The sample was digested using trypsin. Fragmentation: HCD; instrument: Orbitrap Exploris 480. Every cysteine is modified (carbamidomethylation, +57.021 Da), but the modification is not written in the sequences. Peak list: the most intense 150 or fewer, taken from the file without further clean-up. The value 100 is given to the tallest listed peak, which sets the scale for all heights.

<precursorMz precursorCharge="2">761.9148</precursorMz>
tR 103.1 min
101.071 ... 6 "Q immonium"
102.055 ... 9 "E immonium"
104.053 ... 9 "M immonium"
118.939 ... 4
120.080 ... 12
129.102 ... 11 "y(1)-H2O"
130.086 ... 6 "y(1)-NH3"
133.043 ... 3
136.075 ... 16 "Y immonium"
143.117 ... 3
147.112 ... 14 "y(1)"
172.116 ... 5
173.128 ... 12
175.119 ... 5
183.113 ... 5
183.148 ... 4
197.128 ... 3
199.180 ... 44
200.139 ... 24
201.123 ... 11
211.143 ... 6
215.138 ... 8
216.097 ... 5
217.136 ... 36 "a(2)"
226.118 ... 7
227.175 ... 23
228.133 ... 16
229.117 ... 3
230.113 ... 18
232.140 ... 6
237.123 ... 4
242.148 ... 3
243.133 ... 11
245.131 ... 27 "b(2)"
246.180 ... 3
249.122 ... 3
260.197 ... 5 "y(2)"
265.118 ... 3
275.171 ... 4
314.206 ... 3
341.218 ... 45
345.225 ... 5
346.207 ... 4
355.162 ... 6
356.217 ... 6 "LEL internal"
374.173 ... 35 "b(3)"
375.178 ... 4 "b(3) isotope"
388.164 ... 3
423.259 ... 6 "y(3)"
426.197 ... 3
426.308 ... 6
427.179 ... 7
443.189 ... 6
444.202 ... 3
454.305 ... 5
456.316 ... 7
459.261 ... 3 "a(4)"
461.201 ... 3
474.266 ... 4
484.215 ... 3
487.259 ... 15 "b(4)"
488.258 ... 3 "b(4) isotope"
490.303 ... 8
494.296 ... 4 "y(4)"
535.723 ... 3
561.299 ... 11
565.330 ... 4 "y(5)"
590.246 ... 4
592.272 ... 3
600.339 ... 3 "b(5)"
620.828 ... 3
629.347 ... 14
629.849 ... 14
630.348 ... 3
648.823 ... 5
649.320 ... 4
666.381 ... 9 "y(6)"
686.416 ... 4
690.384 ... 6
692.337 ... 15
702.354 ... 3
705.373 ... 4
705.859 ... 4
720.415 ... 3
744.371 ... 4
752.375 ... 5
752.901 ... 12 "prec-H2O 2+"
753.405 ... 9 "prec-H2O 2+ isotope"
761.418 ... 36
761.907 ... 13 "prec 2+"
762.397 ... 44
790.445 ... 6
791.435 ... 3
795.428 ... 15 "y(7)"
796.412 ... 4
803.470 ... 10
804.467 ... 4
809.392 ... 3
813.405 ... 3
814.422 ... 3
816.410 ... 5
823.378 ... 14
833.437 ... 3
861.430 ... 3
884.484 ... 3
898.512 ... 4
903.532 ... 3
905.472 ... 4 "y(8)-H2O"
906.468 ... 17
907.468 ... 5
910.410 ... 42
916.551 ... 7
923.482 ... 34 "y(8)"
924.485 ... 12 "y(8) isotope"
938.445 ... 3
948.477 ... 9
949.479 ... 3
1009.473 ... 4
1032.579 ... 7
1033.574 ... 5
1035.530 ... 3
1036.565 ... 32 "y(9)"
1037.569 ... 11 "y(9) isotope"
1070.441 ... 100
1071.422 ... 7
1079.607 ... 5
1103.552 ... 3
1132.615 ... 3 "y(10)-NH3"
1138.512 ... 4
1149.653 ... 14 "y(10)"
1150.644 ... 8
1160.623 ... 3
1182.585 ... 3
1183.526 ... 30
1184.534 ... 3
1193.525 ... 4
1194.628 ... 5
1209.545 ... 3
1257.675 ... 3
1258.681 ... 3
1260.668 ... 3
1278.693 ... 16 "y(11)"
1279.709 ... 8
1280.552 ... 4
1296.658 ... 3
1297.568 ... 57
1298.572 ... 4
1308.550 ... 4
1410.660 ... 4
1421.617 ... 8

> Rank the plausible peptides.
MLELIQETAAYLK (confident, 99%)
Probably mixed in: IINICSMMSELGR/2 at m/z 762.37, with 175.119 is y(1) | 227.175 is b(2) | 232.140 is y(2) | 341.218 is b(3) | 345.225 is y(3) | 454.305 is b(4) | 474.266 is y(4) | 561.299 is y(5) | 692.337 is y(6) | 823.378 is y(7) | 910.410 is y(8) | 1070.441 is y(9) | 1183.526 is y(10) | 1297.568 is y(11) | 1410.660 is y(12)